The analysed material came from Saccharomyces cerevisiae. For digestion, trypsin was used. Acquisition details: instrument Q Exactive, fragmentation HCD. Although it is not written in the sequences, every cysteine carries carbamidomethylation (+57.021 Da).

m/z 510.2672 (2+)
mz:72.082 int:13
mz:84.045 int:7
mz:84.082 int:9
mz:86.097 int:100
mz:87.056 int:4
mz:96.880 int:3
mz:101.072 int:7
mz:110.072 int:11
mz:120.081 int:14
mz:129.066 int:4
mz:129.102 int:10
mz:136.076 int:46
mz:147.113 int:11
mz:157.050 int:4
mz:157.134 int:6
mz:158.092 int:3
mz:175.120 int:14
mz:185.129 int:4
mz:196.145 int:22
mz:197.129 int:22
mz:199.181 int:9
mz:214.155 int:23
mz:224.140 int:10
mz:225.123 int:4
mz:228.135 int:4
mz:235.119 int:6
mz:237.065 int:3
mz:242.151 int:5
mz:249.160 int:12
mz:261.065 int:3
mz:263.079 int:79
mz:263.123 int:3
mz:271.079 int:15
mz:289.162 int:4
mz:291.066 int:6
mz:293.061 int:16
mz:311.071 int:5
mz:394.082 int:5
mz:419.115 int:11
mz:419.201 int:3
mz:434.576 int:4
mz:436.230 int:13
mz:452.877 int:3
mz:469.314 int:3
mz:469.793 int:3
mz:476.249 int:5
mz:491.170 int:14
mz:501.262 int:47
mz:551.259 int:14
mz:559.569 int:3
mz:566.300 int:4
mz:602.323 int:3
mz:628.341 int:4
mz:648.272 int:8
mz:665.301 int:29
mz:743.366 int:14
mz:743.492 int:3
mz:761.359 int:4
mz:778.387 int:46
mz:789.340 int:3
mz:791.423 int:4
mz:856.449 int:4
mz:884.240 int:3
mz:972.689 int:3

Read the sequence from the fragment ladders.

Precursor neutral mass is 1018.520 Da (m/z 510.2672, charge state 2+).

y ladder (C-terminus first), start = water + proton (19.018):
y1 175.120: +156.102 = R
y2 289.162: +114.042 = N
y3 436.230: +147.068 = F
y4 551.259: +115.029 = D
y5 665.301: +114.042 = N
y6 778.387: +113.086 = L/I
What is left from the last y ion to MH+: 241.14 = a gap that fits L/I + Q (order open)

Combined: <gap 241.14>LNDFNR. These steps give only the mass of each gap. Any L could be I.

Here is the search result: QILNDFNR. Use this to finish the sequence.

- QI: calculated 241.143, observed 241.14
Its calculated mass is 1018.520 Da, and the precursor gives 1018.520.

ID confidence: 99%
Explained peaks:
immonium Q-NH3	84.045
immonium L/I	86.097
immonium N	87.056
a1	101.072
immonium F	120.081
y1-NH3	158.092
y1	175.120
a2	214.155
b2-H2O	224.140
b2-NH3	225.123
int. LN	228.135
b2	242.151
y2	289.162
y3-NH3	419.201
y3	436.230
precursor-H2O++	501.262
y4	551.259
b5-H2O	566.300
y5-NH3	648.272
y5	665.301
y6-NH3	761.359
y6	778.387